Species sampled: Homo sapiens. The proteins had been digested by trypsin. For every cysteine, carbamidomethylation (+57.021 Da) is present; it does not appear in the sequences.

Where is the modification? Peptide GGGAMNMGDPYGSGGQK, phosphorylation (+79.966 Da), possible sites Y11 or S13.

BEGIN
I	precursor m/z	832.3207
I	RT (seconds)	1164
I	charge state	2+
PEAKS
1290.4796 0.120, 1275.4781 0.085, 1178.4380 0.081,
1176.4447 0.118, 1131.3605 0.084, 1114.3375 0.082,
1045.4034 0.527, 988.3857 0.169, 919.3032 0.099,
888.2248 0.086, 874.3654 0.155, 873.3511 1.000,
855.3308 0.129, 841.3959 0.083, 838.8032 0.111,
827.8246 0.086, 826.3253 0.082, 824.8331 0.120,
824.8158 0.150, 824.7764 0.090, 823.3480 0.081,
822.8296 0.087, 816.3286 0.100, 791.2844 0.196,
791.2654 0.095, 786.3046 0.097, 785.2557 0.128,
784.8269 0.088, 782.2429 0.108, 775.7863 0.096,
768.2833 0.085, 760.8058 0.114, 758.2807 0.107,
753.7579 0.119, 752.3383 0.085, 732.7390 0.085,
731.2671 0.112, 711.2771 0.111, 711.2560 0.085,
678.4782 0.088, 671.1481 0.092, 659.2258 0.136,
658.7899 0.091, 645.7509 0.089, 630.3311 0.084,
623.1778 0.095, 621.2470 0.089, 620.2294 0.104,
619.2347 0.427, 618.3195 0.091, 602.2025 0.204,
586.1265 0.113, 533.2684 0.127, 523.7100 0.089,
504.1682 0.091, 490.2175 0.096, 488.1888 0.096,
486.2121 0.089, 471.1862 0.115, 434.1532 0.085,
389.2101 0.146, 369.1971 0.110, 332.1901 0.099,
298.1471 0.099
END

Ion(s) y6 at 533.2684 and b11 at 1131.3605: match for Y11, no match for S13. The location is Y11: GGGAMNMGDPY(ph)GSGGQK.

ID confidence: 99%
What each peak is: 332.1901 [y3]; 389.2101 [y4]; 434.1532 [int(MNMG)]; 488.1888 [b6]; 533.2684 [y6]; 602.2025 [b7-NH3]; 619.2347 [b7]; 645.7509 [y12++]; 659.2258 [b8-NH3]; 711.2560 [y13++]; 758.2807 [y7-H2O]; 791.2844 [b9]; 855.3308 [y8-H2O]; 873.3511 [y8]; 988.3857 [y9]; 1045.4034 [y10]; 1114.3375 [b11-NH3]; 1131.3605 [b11]; 1176.4447 [y11]; 1290.4796 [y12]